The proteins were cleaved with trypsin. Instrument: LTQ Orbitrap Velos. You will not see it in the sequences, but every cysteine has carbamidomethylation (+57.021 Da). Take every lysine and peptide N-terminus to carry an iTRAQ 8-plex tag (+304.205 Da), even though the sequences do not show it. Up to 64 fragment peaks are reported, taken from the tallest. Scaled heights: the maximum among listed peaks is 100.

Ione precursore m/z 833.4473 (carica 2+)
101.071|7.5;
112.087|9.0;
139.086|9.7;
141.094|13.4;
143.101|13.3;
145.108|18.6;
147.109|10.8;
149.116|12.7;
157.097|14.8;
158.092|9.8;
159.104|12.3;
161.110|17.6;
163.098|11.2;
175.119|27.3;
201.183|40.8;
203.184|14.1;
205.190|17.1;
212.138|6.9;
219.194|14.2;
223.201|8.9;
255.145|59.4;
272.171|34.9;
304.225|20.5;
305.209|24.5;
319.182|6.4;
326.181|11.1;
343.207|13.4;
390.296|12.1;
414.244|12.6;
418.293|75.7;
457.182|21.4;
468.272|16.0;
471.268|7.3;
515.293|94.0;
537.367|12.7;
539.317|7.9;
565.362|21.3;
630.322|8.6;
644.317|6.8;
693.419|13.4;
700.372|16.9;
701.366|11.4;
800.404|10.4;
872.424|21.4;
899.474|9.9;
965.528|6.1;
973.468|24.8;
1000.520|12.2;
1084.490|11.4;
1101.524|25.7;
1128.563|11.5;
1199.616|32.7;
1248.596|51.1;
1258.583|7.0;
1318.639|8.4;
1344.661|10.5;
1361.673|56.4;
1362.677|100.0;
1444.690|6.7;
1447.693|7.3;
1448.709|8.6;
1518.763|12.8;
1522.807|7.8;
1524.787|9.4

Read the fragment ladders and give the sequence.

The precursor's neutral mass is 1664.880 Da, given m/z 833.4473 and charge 2+.

Reading from the C-terminal end, the y series starts at water plus a proton (19.018):
y1 175.119: +156.101 = R
y2 272.171: +97.052 = P
y3 343.207: +71.036 = A
y4 414.244: +71.037 = A
y5 515.293: +101.049 = T
y6 630.322: +115.029 = perhaps D
y7 701.366: +71.044 = A
y9 872.424: +171.058 = a gap (could be G + N, in either order)
y10 973.468: +101.044 = T
y11 1101.524: +128.056 = Q
y12 1248.596: +147.072 = F
From the final y ion to the whole peptide (MH+): 417.29 = L/I with the terminal +304.21

b ladder (N-terminus first), start = proton (1.007):
b1 418.293: +417.286 = L/I with the terminal +304.21
b2 565.362: +147.069 = F
b3 693.419: +128.057 = Q
b(n) 965.528: +272.109 = unidentified residues

So far the sequence reads LFQT<171.058>A<115.029>TAAPR, with masses in place of the unread parts. L stands for leucine or isoleucine, which have the same mass.

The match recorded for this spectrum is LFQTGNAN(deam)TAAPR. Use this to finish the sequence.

171.058: GN, 171.064 by calculation
115.029: N(deam), 115.027 by calculation
Its calculated mass is 1664.879 Da, and the precursor gives 1664.880.

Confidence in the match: confident
Annotation:
immonium Q 101.071
immonium R-NH3 112.087
y1-NH3 158.092
y1 175.119
y2-NH3 255.145
y2 272.171
intact tag 305.209
y3-NH3 326.181
y3 343.207
a1 390.296
y4 414.244
b1 418.293
y5 515.293
a2 537.367
b2 565.362
y6 630.322
b3 693.419
y7 701.366
y9 872.424
b6 965.528
y10 973.468
y11-NH3 1084.490
y11 1101.524
y12 1248.596